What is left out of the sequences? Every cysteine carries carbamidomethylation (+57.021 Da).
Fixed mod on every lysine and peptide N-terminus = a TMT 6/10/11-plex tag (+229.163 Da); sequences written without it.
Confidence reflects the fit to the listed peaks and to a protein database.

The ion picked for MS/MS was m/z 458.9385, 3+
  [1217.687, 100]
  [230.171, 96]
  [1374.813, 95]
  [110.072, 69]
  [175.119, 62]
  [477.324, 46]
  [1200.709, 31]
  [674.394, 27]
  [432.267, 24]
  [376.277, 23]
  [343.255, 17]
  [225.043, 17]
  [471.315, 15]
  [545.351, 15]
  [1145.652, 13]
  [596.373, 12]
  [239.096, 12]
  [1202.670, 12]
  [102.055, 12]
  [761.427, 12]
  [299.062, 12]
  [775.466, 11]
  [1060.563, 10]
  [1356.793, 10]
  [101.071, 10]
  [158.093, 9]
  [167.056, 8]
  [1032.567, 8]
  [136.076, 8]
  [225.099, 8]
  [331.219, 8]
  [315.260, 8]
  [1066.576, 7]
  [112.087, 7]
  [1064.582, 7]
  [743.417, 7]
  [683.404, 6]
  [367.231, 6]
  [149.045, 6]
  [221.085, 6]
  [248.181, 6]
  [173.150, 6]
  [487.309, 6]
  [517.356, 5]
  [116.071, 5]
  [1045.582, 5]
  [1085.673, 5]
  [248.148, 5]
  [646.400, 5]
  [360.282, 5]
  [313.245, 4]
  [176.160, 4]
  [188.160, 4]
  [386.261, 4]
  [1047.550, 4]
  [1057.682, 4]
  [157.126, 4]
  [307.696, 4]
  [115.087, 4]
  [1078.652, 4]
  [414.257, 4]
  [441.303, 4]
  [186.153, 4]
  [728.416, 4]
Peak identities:
- intact tag, 230.171
- imm(H), 110.072
- y2, 477.324
- b4, 674.394
- b2, 432.267
- y1, 376.277
- b3, 545.351
- y3-H2O, 596.373
- imm(E), 102.055
- b5, 761.427
- b1, 331.219
- b5-H2O, 743.417
- y4-H2O, 683.404
- a3, 517.356
- a4, 646.400
- y3++, 307.696
- b2-H2O, 414.257
What it could be:
* TTIESHTK (near certain, 99%)
PTMs: only the fixed ones
Elemental formula: C54[13C]8H105N13[15N]2O19
Monoisotopic mass: 1373.7920 Da
Precursor error: +1.2 ppm
Matched intensity: 38%
Cleavages seen: 7 of 7
Protein: Nuclear pore complex protein Nup214 (NUP214, P35658)
Residues: 923-930
Neutral mass: 1373.794 Da
Residues the ladder does not order: none

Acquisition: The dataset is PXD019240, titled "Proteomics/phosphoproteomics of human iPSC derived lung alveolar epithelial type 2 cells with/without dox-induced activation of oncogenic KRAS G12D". The sample comes from Homo sapiens. Recorded for this sample: strain: iPSC line with NKX2-1 GFP and SFTPC tdTomato reporters; material: iPSC-derived alveolar epithelial type 2 cells; genotype: doxycycline-inducible KRAS G12D in AAVS1; extract: whole proteome; tmt mix: doxycycline vs vehicle. Digestion was done with trypsin. Note that the instrument was Q Exactive HF-X. The software merged each recognised isotope cluster into one peak at charge 1.